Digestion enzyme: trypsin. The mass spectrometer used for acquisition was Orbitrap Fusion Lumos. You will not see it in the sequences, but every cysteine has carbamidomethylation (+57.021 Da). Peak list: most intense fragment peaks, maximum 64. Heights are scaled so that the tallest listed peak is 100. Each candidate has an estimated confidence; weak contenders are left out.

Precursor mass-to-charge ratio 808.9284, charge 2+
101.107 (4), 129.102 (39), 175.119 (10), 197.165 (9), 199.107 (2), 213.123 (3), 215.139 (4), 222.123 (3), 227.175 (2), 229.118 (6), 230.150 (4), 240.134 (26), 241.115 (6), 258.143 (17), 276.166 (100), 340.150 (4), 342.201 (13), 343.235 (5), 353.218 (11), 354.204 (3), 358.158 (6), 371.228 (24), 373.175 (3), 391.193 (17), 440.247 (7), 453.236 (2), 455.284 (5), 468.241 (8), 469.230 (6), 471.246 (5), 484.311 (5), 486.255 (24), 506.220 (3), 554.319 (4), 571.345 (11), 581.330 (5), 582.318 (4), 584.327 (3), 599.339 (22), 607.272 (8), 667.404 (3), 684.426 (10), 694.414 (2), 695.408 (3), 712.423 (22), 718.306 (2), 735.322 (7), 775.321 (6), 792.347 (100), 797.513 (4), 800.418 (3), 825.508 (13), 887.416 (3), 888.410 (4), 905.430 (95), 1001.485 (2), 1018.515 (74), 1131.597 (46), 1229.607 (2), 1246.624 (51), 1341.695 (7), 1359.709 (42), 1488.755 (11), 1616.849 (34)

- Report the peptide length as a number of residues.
  Its length is 14 residues.

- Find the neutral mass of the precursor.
  Take the m/z, subtract 1.00728, multiply what remains by 2, and you get 1615.842 Da.

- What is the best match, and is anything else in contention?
  KEIDLLLGQTDDTR (99%)

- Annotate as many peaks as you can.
  276.166 = y2, 792.347 = y7, 905.430 = y8, 1018.515 = y9, 1246.624 = y11, 1131.597 = y10, 1359.709 = y12, 1616.849 = prec, 240.134 = b2-H2O, 486.255 = b4, 371.228 = b3, 599.339 = b5, 712.423 = b6, 391.193 = y3, 258.143 = b2, 342.201 = internal IDL, 825.508 = b7, 1488.755 = y13, 353.218 = b3-H2O, 571.345 = a5, 684.426 = a6, 175.119 = y1, 607.272 = y5, 468.241 = b4-H2O, 1341.695 = b12, 735.322 = y6, 229.118 = internal ID, 469.230 = b4-NH3, 775.321 = y7-NH3, 241.115 = b2-NH3, 358.158 = internal EID, 455.284 = internal IDLL, 581.330 = b5-H2O, 343.235 = a3, 471.246 = internal EIDL, 797.513 = a7, 101.107 = a1, 340.150 = internal EID-H2O, 888.410 = y8-NH3, 230.150 = a2, 582.318 = b5-NH3, 506.220 = y4, 354.204 = b3-NH3, 887.416 = y8-H2O, 800.418 = prec-NH3++, 694.414 = b6-H2O, 718.306 = y6-NH3, 227.175 = internal LL, 1001.485 = y9-NH3, 1229.607 = y11-NH3

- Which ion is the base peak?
  At m/z 276.166: y2, corresponding to the last 2 residues (TR), charge 1+.

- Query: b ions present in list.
  b2, b3, b4, b5, b6, b7 and b12.

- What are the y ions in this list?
  y1, y2, y3, y4, y5, y6, y7, y8, y9, y10, y11, y12 and y13.